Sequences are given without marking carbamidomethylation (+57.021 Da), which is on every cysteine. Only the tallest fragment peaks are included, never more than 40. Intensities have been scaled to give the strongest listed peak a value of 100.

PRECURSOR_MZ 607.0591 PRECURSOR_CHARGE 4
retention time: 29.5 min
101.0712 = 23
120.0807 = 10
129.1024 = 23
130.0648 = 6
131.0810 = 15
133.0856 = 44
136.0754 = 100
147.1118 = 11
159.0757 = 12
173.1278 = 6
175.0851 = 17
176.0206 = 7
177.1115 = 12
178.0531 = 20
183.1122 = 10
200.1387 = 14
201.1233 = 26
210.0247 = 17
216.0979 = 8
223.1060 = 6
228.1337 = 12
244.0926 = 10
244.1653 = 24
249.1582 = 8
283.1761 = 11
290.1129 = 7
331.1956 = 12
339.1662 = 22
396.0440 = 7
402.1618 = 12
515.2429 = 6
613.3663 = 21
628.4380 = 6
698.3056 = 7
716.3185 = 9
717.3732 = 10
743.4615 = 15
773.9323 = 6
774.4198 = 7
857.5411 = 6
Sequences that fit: {"ASQDINSYLSW[Oxidation]FQQKPGKSPK": "favoured, 65%", "something unlisted": "outside chance, 35%"}
Peaks accounted for:
101.0712 = 23 <Q immonium>
120.0807 = 10 <F immonium>
129.1024 = 23 <y1-H2O>
130.0648 = 6 <unassigned>
131.0810 = 15 <a2>
133.0856 = 44 <unassigned>
136.0754 = 100 <Y immonium>
147.1118 = 11 <y1>
159.0757 = 12 <b2>
173.1278 = 6 <LS-CO internal>
175.0851 = 17 <unassigned>
176.0206 = 7 <unassigned>
177.1115 = 12 <unassigned>
178.0531 = 20 <unassigned>
183.1122 = 10 <LS-H2O internal>
200.1387 = 14 <IN-CO internal>
201.1233 = 26 <LS internal>
210.0247 = 17 <unassigned>
216.0979 = 8 <SQ internal>
223.1060 = 6 <unassigned>
228.1337 = 12 <IN internal>
244.0926 = 10 <QD internal>
244.1653 = 24 <y2>
249.1582 = 8 <unassigned>
283.1761 = 11 <KPG internal>
290.1129 = 7 <SW[Oxidation] internal>
331.1956 = 12 <y3>
339.1662 = 22 <unassigned>
396.0440 = 7 <unassigned>
402.1618 = 12 <b4>
515.2429 = 6 <b5>
613.3663 = 21 <y6>
628.4380 = 6 <unassigned>
698.3056 = 7 <b7-H2O>
716.3185 = 9 <b7>
717.3732 = 10 <y12++>
743.4615 = 15 <unassigned>
773.9323 = 6 <y13++>
774.4198 = 7 <unassigned>
857.5411 = 6 <unassigned>

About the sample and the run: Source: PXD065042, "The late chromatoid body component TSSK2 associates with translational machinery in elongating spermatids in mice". In terms of species, the sample is from Mus musculus. Experimental condition: strain: C57BL/6; material: testis lysate; treatment: anti-TSSK2 immunoprecipitation; extract: co-immunoprecipitation on Protein G beads. Enzyme: trypsin. Fragmentation: HCD; instrument: Q Exactive HF.